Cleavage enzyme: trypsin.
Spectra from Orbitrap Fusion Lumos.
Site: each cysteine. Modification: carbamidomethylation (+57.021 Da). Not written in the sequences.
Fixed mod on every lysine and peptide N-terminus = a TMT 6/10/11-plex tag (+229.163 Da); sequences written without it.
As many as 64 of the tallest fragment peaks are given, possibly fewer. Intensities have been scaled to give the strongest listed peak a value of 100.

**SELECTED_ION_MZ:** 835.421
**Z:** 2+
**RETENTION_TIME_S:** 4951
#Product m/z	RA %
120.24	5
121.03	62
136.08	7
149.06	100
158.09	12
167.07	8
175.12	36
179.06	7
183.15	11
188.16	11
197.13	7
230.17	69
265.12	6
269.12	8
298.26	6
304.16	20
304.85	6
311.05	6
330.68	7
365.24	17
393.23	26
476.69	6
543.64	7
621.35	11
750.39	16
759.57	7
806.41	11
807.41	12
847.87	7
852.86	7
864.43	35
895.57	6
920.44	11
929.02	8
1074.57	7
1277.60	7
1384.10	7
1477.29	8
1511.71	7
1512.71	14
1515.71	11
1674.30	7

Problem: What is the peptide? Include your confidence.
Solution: YVEENPLYEER, very high

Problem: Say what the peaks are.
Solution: 136.08 -> Y immonium, 158.09 -> y1-NH3, 175.12 -> y1, 230.17 -> intact tag, 304.16 -> y2, 365.24 -> a1, 393.23 -> b1, 621.35 -> b3, 750.39 -> b4, 806.41 -> y6, 807.41 -> y6 13C, 864.43 -> b5, 920.44 -> y7, 1074.57 -> b7, 1277.60 -> y10

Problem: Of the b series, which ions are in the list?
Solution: b1, b3, b4, b5 and b7.

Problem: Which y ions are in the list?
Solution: y1, y2, y6, y7 and y10.

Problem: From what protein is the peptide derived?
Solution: Zinc finger protein 318 (Znf318, Q99PP2), residues 1189 to 1199.